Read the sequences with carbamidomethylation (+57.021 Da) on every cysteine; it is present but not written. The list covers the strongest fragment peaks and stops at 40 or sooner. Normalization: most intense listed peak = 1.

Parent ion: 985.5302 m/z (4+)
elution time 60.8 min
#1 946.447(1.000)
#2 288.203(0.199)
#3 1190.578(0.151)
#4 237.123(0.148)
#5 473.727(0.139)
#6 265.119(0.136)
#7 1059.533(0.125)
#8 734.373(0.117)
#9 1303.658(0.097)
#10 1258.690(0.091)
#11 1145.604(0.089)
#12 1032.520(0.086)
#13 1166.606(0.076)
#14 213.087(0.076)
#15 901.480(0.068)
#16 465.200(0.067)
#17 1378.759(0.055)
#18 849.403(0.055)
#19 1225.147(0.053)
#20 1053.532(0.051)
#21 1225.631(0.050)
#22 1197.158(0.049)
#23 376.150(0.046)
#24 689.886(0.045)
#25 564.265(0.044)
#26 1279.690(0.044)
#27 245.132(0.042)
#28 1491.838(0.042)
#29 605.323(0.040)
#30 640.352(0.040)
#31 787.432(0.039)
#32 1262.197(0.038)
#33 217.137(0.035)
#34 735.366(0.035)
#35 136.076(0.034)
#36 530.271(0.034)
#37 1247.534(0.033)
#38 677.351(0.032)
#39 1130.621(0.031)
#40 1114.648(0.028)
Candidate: TYIGEIFTQILVLPYVGKELNMIIMLPDETTDLR
Estimated confidence: 99%
Could also be: nothing close
Chemical formula: C181H292N40O53S2
Precursor mass error: +2.3 ppm
Protein match: Serpin B6 (SERPINB6, P35237)
Location: 209-242
Species: Homo sapiens
Observed mass: 3938.092 Da
Order not shown by the fragments: T1-Y2, I3-E5, F7-Q9, P14-M22, T30-D32, L33-R34
Peaks accounted for:
Y immonium 136.08
PD internal 213.09
MI-CO internal 217.14
a2 237.12
MI internal 245.13
b2 265.12
y2 288.20
y8 2+ 473.73
y9 2+ 530.27
b5 564.27
y5 605.32
b6 677.35
y6 734.37
y7 849.40
y8 946.45
b9 1053.53
y9 1059.53
b20-H2O 2+ 1130.62
b10 1166.61
y10 1190.58
b22 2+ 1262.20
b11 1279.69
y11 1303.66
b12 1378.76
b13 1491.84

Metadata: Sample: Homo sapiens. The peptides come from proteins digested with trypsin. Fragmentation method: HCD.